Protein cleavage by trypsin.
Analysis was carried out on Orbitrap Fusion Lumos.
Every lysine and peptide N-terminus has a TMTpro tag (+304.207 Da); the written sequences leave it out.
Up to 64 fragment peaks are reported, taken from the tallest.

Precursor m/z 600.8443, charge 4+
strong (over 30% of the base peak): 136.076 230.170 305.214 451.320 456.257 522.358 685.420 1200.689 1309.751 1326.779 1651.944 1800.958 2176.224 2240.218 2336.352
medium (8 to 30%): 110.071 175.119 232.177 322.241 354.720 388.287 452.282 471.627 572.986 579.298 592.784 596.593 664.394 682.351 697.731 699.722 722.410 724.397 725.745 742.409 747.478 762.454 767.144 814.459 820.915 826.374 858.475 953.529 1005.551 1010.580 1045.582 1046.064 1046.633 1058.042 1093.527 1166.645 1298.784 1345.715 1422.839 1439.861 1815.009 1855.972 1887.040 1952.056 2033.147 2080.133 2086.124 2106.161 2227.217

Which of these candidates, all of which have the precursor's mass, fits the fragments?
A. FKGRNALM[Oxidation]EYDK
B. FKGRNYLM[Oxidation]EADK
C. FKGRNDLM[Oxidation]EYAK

C
Matched b and y ion counts: 2 for A, 2 for B and 8 for C.

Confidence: 99%
Peak annotations:
- 136.076: imm. Y
- 305.214: whole tag
- 451.320: y1+
- 452.282: b1+
- 522.358: y2+
- 596.593: precursor-NH3++++
- 685.420: y3+
- 814.459: y4+
- 858.475: b9++
- 1010.580: y6-CH4SO+
- 1298.784: a6+
- 1309.751: b6-NH3+
- 1326.779: b6+
- 1422.839: b7-NH3+
- 1439.861: b7+
- 1651.944: b9-CH4SO+
- 1815.009: b10-CH4SO+